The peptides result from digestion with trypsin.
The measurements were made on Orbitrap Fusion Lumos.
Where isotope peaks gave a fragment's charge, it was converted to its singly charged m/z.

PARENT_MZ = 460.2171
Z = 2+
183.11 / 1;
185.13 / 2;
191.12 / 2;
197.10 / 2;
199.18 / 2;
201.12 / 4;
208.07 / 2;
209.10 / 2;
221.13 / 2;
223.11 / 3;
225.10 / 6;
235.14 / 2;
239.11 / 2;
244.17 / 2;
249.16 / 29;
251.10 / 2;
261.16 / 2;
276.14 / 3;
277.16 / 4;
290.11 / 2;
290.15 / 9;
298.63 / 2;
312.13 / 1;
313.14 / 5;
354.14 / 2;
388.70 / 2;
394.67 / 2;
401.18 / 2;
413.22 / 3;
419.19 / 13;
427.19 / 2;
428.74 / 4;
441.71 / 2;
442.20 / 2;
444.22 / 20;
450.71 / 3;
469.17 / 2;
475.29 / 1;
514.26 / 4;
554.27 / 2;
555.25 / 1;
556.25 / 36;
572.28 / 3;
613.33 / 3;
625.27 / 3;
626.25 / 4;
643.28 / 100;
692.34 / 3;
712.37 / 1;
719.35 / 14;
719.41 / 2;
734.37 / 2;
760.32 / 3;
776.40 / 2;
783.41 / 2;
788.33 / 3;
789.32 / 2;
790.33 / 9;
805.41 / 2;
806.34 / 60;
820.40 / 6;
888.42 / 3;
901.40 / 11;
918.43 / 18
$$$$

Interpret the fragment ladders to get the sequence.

The precursor at m/z 460.2171, charge 2+, has a neutral mass of 918.420 Da.

Here is the y series, read from the C-terminus and starting from water plus a proton (19.018):
y2 290.15: +271.13 = a gap, perhaps D + R
y3 419.19: +129.04 = E
y4 556.25: +137.06 = H
y5 643.28: +87.03 = S
y6 806.34: +163.06 = Y
Intact peptide (MH+) less the final y ion: 113.09 = L/I

Sequence with mass gaps: LYSHE(271.13 Da). L stands for leucine or isoleucine, which have the same mass.

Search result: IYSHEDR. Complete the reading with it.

DR accounts for the 271.13 gap (calc. 271.128).
Its calculated mass is 918.420 Da, and the precursor gives 918.420.

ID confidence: 0.99
Ion assignments: 290.15 -> y2, 419.19 -> y3, 556.25 -> y4, 643.28 -> y5, 806.34 -> y6, 277.16 -> b2, 401.18 -> y3-H2O, 625.27 -> y5-H2O, 626.25 -> y5-NH3, 313.14 -> y5-H2O++, 788.33 -> y6-H2O, 789.32 -> y6-NH3, 394.67 -> y6-H2O++, 249.16 -> a2, 197.10 -> internal SH-CO, 223.11 -> internal YS-CO, 225.10 -> internal SH, 251.10 -> internal YS, 354.14 -> internal SHE, 469.17 -> internal SHED